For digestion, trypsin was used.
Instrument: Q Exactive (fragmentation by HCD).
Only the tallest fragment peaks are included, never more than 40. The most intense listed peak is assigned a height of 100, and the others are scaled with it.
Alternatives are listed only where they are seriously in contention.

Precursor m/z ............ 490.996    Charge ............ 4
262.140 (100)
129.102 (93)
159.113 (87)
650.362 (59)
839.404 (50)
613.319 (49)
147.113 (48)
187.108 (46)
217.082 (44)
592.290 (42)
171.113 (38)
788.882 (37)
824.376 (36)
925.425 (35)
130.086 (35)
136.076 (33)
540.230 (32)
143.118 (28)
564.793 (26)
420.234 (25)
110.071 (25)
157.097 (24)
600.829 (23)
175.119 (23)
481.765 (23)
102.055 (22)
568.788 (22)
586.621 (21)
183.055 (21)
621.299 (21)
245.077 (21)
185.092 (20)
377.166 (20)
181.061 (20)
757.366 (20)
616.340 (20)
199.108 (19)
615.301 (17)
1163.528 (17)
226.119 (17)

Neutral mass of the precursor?
Computed: 1959.955 Da. Method: (m/z − 1.00728) × 4.

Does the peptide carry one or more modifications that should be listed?
No modification to report.

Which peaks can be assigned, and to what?
147.11 y1 +K, 262.14 y2 +D, 377.17 y3 +D, 540.23 y4 +Y, 824.38 y7 +GQV, 925.43 y8 +T, 1163.53 y10 +TH, 788.88 y14(2+), 839.40 y15(2+) +T, 592.29 y16(3+) +P, 621.30 y17(3+) +S, 187.11 b2 +VS, 129.10 y1-H2O, 130.09 y1-NH3, 159.11 a2, 157.10 internal-SP-CO, 171.11 internal-PT-CO, 185.09 internal-SP, 199.11 internal-PT, 102.06 Imm-E, 110.07 Imm-H, 136.08 Imm-Y

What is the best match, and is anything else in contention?
1. VSPTGEKVTHTGQVYDDK	firm, 99%

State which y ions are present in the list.
y1, y2, y3, y4, y7, y8, y10, y14, y15, y16 and y17.

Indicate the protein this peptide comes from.
NADH dehydrogenase [ubiquinone] iron-sulfur protein 6, mitochondrial (NDUFS6, O75380), residues 32 to 49.

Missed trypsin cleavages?
Missed sites: 1, after K7.

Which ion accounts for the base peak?
The peak at m/z 262.140 is y2: the last 2 residues (DK), charge 1+.